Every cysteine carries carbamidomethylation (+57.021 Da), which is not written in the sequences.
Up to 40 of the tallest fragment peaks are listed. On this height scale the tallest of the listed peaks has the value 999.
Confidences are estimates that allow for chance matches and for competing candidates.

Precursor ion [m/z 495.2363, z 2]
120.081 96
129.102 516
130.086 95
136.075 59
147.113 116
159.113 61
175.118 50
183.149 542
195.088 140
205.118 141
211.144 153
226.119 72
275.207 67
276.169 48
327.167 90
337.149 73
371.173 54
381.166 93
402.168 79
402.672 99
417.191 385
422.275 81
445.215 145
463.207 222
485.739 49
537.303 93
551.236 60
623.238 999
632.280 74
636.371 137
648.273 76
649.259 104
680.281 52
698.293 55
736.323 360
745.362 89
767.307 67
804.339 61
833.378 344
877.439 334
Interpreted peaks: 129.102 [a2+], 175.118 [y1+], 183.149 [int(PI-CO)], 211.144 [int(PI)], 371.173 [int(PIC)], 417.191 [y7++], 463.207 [y4+], 623.238 [y5+], 736.323 [y6+], 833.378 [y7+]
Candidate peptides:
* GVPICGACR - 99%
Modifications: only the fixed ones | Elemental formula: C39H68N14O12S2 | Theoretical neutral mass: 988.4583 Da | Error: -0.2 ppm | Matched intensity: 56% | Bond coverage: 5 of 8 | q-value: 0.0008

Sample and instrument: Taxon: Homo sapiens. The sample: material: L-PRF conditioned medium; extract: conditioned medium, 3 kDa ultrafiltration. Proteins were digested with trypsin. These are HCD spectra acquired on LTQ Orbitrap Elite.